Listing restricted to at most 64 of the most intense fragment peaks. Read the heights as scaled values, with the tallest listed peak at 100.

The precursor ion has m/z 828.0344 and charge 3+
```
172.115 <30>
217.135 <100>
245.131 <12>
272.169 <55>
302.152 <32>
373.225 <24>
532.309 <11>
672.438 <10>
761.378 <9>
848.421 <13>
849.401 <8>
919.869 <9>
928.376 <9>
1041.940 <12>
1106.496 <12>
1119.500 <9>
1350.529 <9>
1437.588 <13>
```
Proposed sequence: MIGVLNNSSESDEEESNDEKQK
Posterior probability: 90%
Not ruled out: none found
Elemental formula: C98H160N28O45S
Monoisotopic mass: 2481.0813 Da
Backbone bonds with an ion: 7 of 21
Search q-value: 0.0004
Taxon: Saccharomyces cerevisiae
Measured neutral mass: 2481.081 Da
Order not fixed by the main ion series: M1-I2, V4-E10, S11-E13, N17-D18, E19-K22
Ions assigned: 217.135 -> a2 | 245.131 -> b2 | 302.152 -> b3 | 532.309 -> y4 | 761.378 -> y6 | 848.421 -> y7 | 1106.496 -> y9 | 1119.500 -> y20^2 | 1437.588 -> y12

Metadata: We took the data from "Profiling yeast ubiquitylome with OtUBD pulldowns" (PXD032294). Biological source: Saccharomyces cerevisiae. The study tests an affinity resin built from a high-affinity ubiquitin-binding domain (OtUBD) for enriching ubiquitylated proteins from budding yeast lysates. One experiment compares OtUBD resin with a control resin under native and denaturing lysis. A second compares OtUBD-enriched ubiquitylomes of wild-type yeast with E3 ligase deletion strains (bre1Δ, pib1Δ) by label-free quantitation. Sample details: material: whole cell lysate, affinity pulldown eluate; medium: YPD; time: mid-exponential phase. Protease for the digest: trypsin. Instrument = Q Exactive.